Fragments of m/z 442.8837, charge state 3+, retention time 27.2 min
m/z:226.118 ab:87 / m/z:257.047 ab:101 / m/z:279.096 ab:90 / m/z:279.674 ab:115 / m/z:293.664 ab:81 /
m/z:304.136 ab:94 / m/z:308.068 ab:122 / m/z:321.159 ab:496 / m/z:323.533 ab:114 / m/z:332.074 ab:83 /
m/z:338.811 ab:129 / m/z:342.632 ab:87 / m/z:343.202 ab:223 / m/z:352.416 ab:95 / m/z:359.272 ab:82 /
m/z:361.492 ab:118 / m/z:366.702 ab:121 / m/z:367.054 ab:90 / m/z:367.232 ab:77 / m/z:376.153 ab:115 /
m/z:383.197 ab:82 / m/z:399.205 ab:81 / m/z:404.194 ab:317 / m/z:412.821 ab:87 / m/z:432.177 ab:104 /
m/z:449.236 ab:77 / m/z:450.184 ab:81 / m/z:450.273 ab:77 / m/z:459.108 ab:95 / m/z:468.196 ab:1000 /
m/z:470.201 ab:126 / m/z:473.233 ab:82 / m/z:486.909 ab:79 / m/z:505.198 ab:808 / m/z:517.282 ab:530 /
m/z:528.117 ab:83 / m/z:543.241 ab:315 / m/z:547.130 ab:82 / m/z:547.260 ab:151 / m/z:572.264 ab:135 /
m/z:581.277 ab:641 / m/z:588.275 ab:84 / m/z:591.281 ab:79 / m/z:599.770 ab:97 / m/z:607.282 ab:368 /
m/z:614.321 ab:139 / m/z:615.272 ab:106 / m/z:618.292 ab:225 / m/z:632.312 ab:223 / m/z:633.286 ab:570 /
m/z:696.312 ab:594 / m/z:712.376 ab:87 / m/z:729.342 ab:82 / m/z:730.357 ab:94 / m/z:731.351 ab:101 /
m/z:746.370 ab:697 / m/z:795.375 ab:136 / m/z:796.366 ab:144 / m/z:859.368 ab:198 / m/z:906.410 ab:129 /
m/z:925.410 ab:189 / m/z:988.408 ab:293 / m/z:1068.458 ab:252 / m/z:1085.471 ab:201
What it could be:
1) LKPEYDIM[Oxidation]C[Propionamide]K: 99%
Mods: oxidation on M8 and propionamide on C9 | Chemical formula: C58H95N13O18S2 | Monoisotopic mass: 1325.6359 Da | Precursor mass error: -5.0 ppm | Bond coverage: 8 of 9 | Protein match: Obg-like ATPase 1 (OLA1, Q9NTK5) | Protein positions: 179-188 | Protein's organism: Homo sapiens
Peaks accounted for: 279.10 (int(YD)), 304.14 (y2-NH3+), 321.16 (y2+), 376.15 (int(DIM[Oxidation])), 404.19 (y3-CH4SO+), 450.18 (y3-H2O+), 450.27 (b4-H2O+), 468.20 (y3+), 517.28 (y4-CH4SO+), 543.24 (y8++), 581.28 (y4+), 607.28 (y9++), 614.32 (b5-NH3+), 696.31 (y5+), 729.34 (b6-NH3+), 746.37 (b6+), 795.38 (y6-CH4SO+), 859.37 (y6+), 988.41 (y7+), 1068.46 (y8-NH3+), 1085.47 (y8+)

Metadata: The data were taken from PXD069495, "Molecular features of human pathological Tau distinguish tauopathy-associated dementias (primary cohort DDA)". Species sampled: Homo sapiens. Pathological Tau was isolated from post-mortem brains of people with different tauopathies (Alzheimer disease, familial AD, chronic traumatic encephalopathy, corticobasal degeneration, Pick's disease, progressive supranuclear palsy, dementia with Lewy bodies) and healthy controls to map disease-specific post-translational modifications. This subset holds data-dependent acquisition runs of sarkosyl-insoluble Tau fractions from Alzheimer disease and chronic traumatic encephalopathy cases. The digestion used trypsin. Which instrument? timsTOF Pro.